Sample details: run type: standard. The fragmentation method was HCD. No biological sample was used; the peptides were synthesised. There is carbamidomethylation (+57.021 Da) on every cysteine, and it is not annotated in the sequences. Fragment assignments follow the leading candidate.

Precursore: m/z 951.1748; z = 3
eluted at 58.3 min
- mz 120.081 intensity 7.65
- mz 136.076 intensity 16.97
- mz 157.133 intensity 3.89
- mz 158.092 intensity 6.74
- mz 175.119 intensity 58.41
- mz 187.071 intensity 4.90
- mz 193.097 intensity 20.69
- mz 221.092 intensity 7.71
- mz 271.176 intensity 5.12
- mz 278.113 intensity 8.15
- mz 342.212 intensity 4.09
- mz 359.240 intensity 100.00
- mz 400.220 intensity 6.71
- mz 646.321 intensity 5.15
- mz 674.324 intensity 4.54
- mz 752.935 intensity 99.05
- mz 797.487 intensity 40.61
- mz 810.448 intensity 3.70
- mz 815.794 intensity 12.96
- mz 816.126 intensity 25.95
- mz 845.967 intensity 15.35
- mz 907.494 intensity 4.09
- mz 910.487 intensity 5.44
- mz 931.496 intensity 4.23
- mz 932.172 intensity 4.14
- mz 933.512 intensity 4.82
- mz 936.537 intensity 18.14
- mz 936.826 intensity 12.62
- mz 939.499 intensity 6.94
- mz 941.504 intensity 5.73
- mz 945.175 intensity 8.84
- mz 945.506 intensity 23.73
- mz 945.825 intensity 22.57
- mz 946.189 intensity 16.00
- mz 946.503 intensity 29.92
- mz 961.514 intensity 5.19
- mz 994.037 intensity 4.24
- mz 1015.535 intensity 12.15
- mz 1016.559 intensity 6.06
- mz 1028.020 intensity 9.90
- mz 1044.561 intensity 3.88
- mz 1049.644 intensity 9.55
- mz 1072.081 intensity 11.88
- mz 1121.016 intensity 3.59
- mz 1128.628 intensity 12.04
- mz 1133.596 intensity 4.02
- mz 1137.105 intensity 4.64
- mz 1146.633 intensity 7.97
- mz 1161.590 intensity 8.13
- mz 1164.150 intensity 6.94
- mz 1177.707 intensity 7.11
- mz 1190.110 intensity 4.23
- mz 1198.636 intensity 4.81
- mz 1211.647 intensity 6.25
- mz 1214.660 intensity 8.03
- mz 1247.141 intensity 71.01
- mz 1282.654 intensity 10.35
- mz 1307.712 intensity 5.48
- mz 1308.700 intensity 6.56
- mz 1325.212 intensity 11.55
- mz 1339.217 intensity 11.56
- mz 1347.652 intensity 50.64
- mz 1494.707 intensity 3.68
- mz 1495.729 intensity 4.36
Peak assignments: 175.119 = y(1); 359.240 = y(3); 797.487 = y(7); 752.935 = y(12)²⁺; 810.448 = y(13)²⁺; 845.967 = y(14)²⁺; 910.487 = y(15)²⁺; 932.172 = y(24)³⁺; 221.092 = b(2); 278.113 = b(3); 961.514 = b(9); 1161.590 = b(11); 1347.652 = b(13); 674.324 = b(13)²⁺; 1028.020 = b(18)²⁺; 1247.141 = b(22)²⁺; 1282.654 = b(23)²⁺; 158.092 = y(1)-NH3; 271.176 = y(2)-NH3; 342.212 = y(3)-NH3; 1049.644 = y(9)-NH3; 1177.707 = y(10)-NH3; 1072.081 = y(18)-NH3²⁺; 1128.628 = y(19)-NH3²⁺; 1164.150 = y(20)-NH3²⁺; 1214.660 = y(21)-NH3²⁺; 1307.712 = y(23)-NH3²⁺; 193.097 = a(2); 933.512 = a(9); 1133.596 = a(11); 945.175 = parent-H2O³⁺; 945.506 = parent-NH3³⁺; 187.071 = internal GE; 120.081 = immonium F; 136.076 = immonium Y
Shortlist: {"GYGETALLRAEADFYQIRPLLDALR": "confident, 99%"}
Molecular formula: C129H203N35O38 | Calculated mass: 2850.5028 Da | Precursor error: -0.1 ppm | Share of listed intensity explained: 71% | Measured neutral mass: 2850.503 Da | Order taken from the database: E4-R9, F14-R18, P19-D22